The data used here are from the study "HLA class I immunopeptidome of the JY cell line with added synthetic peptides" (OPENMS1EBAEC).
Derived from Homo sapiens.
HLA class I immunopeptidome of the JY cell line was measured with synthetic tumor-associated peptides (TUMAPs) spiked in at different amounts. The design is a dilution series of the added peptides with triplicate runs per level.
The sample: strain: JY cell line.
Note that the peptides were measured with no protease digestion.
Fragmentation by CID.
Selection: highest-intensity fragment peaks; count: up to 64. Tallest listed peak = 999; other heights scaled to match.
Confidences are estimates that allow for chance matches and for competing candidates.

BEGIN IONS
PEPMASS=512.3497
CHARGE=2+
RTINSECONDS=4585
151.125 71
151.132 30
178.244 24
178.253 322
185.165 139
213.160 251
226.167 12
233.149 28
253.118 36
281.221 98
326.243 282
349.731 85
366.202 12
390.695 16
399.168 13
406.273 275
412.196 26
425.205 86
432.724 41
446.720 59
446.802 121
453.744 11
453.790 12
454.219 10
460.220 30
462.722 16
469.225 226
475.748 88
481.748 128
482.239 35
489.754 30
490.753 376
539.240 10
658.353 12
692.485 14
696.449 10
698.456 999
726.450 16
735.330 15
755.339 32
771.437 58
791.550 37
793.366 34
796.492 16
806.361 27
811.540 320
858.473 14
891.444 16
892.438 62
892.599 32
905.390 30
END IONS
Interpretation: VLLPLRVTL, very high, 99%
PTMs: none | Molecular formula: C49H90N12O11 | Calculated monoisotopic mass: 1022.6852 Da | Precursor error: -0.3 ppm | Backbone bonds with an ion: 5 of 8 | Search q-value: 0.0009 | Source protein: Glycerol-3-phosphate acyltransferase 3 (GPAT3, Q53EU6) | Position in protein: 155-163 | Precursor neutral mass: 1022.685 Da | Order taken from the database: V1-L2, P4-R6
Annotation:
698.456 → y6
811.540 → y7
326.243 → b3
406.273 → y7^2
213.160 → b2
185.165 → a2
446.802 → b8^2
349.731 → y6^2
791.550 → b7
892.599 → b8
233.149 → y2
692.485 → b6